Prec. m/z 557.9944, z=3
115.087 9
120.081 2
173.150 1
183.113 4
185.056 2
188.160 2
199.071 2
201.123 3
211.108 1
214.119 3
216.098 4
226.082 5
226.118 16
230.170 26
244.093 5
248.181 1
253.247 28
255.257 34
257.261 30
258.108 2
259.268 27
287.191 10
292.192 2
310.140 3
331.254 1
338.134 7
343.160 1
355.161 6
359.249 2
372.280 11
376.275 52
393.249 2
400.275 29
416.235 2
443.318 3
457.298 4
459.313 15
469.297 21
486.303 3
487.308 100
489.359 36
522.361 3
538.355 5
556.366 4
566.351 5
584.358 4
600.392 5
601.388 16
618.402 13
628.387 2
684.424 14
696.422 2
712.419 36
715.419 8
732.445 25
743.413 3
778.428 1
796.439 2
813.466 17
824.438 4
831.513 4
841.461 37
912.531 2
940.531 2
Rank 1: [+229.1629]-GLSPQEVNELK[+229.1629] (secure)
Modifications: a TMT 6/10/11-plex tag on the N-terminus and a TMT 6/10/11-plex tag on K11
Calculated monoisotopic mass: 1670.9609 Da
Mass error: +0.3 ppm
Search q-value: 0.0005
From protein: Cupin type-1 domain-containing protein (KIW84_032049, A0A9D4XTC5)
Residues: 533-543
Protein's organism: Pisum sativum
Specificity: one end was not made by the enzyme
Residues the ladder does not order: none
Ion assignments: LS-H2O internal at 183.113, LS internal at 201.123, VN internal at 214.119, NE-CO internal at 216.098, NE-H2O internal at 226.082, PQ internal at 226.118, tag ion at 230.170, NE internal at 244.093, QE internal at 258.108, b1 at 287.191, EVN internal at 343.160, PQE internal at 355.161, y1-NH3 at 359.249, a2 at 372.280, y1 at 376.275, b2 at 400.275, a3 at 459.313, b3-H2O at 469.297, b3 at 487.308, y2 at 489.359, a4 at 556.366, b4-H2O at 566.351, b4 at 584.358, y3-H2O at 600.392, y3 at 618.402, a5 at 684.424, b5 at 712.419, y4-NH3 at 715.419, y4 at 732.445, a6 at 813.466, b6-NH3 at 824.438, y5 at 831.513, b6 at 841.461, a7 at 912.531, b7 at 940.531

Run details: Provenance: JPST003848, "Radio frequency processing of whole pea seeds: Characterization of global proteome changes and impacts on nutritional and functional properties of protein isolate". Organism of origin: Lathyrus oleraceus subsp. oleraceus. Conditions of this sample: material: seed protein isolate. Enzyme used for proteolysis: trypsin. Acquisition instrument: Q Exactive.